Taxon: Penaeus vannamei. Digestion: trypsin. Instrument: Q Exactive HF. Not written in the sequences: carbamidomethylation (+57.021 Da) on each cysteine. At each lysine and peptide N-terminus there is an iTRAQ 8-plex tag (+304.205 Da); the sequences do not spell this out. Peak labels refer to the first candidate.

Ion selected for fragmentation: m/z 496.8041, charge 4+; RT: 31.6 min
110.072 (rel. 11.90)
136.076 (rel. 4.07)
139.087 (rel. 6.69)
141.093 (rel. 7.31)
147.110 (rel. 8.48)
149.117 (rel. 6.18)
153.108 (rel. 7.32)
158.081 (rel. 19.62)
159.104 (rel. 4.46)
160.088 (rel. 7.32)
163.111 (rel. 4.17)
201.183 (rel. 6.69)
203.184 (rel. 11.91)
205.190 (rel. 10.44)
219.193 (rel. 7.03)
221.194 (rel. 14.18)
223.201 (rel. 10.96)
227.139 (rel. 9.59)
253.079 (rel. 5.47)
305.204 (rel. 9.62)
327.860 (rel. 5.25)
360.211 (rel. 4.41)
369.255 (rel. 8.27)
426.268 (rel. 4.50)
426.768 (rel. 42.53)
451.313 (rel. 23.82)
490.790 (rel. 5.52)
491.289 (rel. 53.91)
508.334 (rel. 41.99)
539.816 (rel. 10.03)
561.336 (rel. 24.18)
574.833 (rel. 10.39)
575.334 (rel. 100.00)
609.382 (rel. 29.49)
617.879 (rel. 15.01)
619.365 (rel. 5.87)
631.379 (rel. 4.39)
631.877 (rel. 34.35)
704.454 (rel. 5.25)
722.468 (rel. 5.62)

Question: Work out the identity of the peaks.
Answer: 451.313 (y1), 508.334 (y2), 609.382 (y3), 722.468 (y4), 369.255 (b1^2), 426.768 (b2^2), 491.289 (b3^2), 539.816 (b4^2), 575.334 (b5^2), 631.877 (b6^2), 704.454 (y4-18)

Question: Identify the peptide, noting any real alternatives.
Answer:
1) KDEPAILTGK (90%)